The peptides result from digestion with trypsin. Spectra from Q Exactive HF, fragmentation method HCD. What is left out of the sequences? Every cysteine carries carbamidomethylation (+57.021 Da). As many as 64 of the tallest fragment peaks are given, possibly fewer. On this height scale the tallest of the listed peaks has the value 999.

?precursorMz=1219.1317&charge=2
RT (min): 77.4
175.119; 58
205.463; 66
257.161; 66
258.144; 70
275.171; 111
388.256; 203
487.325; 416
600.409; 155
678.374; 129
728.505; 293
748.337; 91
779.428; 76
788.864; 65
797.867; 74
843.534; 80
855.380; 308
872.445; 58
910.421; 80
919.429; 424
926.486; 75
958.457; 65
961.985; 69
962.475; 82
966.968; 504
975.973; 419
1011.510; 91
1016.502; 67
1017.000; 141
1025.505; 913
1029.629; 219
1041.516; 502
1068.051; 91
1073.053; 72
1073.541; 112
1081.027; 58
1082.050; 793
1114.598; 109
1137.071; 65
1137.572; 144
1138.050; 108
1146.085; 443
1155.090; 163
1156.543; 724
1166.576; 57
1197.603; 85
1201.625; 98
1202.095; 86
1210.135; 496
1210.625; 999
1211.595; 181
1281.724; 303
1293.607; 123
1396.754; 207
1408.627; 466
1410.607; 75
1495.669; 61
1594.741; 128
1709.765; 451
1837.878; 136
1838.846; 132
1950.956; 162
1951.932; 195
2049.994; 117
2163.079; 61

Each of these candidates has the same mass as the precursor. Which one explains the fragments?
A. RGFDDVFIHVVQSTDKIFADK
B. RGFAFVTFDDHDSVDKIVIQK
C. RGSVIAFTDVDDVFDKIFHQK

Answer: B, RGFAFVTFDDHDSVDKIVIQK.

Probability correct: 0.99
Fragment matches: 275.17 (y2), 388.26 (y3), 487.33 (y4), 600.41 (y5), 728.51 (y6), 843.53 (y7), 1029.63 (y9), 1281.72 (y11), 1396.75 (y12), 678.37 (b6), 779.43 (b7), 926.49 (b8), 1041.52 (b9), 1156.54 (b10), 1293.61 (b11), 1408.63 (b12), 1495.67 (b13), 748.34 (b13^2), 1594.74 (b14), 797.87 (b14^2), 1709.77 (b15), 855.38 (b15^2), 1837.88 (b16), 919.43 (b16^2), 1950.96 (b17), 975.97 (b17^2), 2049.99 (b18), 1025.51 (b18^2), 2163.08 (b19), 1082.05 (b19^2), 1146.09 (b20^2), 257.16 (y2-18), 258.14 (y2-17), 788.86 (b14-18^2), 910.42 (b16-18^2), 966.97 (b17-18^2), 1016.50 (b18-18^2), 1017.00 (b18-17^2), 1073.05 (b19-18^2), 1073.54 (b19-17^2), 1137.07 (b20-18^2), 1137.57 (b20-17^2), 1210.14 (parent-18^2), 1210.63 (parent-17^2)